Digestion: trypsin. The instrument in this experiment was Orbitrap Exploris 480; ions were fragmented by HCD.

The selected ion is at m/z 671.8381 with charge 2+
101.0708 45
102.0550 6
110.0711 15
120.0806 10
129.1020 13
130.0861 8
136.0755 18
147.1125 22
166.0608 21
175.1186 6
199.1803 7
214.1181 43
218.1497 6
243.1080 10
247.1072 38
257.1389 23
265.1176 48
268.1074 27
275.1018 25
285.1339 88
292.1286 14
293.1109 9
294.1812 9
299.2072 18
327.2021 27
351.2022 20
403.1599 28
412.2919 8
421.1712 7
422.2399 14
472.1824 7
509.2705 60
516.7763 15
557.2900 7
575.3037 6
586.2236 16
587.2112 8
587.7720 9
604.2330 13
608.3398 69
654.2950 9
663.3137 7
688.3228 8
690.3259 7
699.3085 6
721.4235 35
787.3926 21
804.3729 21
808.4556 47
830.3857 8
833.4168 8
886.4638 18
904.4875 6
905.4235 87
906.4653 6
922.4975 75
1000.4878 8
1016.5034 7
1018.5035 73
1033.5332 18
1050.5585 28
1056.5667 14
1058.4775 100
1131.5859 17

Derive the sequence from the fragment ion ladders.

The neutral mass calculated from the precursor m/z 671.8381 and charge 2+ is 1341.662 Da.

Beginning at water plus a proton (19.018), read the y ions from the C-terminus:
y1 147.1125: +128.0947 = K
y2 294.1812: +147.0687 = F
y3 351.2022: +57.0210 = G
y4 422.2399: +71.0377 = A
y5 509.2705: +87.0306 = S
y6 608.3398: +99.0693 = V
y7 721.4235: +113.0837 = L/I
y8 808.4556: +87.0321 = S
y9 922.4975: +114.0419 = N
y10 1050.5585: +128.0610 = Q
Remaining mass between the last y ion and MH+: 292.11 = possibly E + Y (order not shown)

Series: b; read from: N-terminus; start: a proton (1.007):
b2 293.1109: +292.1036 = possibly E + Y (order not shown)
b3 421.1712: +128.0603 = Q

Partial sequence: <gap 292.1036>QNSLVSAGFK. Mass does not tell L from I, so L stands for either.

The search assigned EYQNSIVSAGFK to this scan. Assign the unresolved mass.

292.1036 = EY (calculated 292.106)
Whole peptide: calculated 1341.656 Da, measured 1341.662.

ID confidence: 99%
Fragment assignments:
  922.4975 y9
  608.3398 y6
  509.2705 y5
  265.1176 a2
  808.4556 y8
  101.0708 imm Q
  721.4235 y7
  1050.5585 y10
  403.1599 b3-H2O
  275.1018 b2-H2O
  147.1125 y1
  351.2022 y3
  136.0755 imm Y
  1033.5332 y10-NH3
  516.7763 y10-H2O++
  292.1286 internal YQ
  422.2399 y4
  604.2330 b5-H2O
  129.1020 y1-H2O
  120.0806 imm F
  243.1080 internal QN
  293.1109 b2
  294.1812 y2
  130.0861 y1-NH3
  421.1712 b3
  102.0550 a1
  904.4875 y9-H2O